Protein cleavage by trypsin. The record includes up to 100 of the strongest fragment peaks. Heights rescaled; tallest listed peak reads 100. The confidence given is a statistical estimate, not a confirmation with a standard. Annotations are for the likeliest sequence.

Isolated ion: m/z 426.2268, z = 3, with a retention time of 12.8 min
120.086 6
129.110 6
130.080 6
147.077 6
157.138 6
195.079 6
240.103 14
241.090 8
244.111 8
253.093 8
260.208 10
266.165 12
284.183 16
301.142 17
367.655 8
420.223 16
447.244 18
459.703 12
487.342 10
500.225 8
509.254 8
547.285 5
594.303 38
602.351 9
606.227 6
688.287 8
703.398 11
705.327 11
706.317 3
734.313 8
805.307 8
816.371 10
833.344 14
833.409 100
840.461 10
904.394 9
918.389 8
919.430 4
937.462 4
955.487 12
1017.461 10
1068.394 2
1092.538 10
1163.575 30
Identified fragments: {"420.223": "precursor-H2O+++", "459.703": "b8++", "602.351": "y5", "703.398": "y6", "840.461": "y7", "918.389": "b8", "937.462": "y8-H2O", "955.487": "y8", "1017.461": "b9", "1092.538": "y9", "1163.575": "y10"}
Candidates:
1. LAHDHTDQVIK | 99%
Modified residues: none; Theoretical neutral mass: 1275.6571 Da; Mass error: +1.1 ppm; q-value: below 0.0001; Precursor neutral mass: 1275.659 Da; Order taken from the database: D7-Q8, I10-K11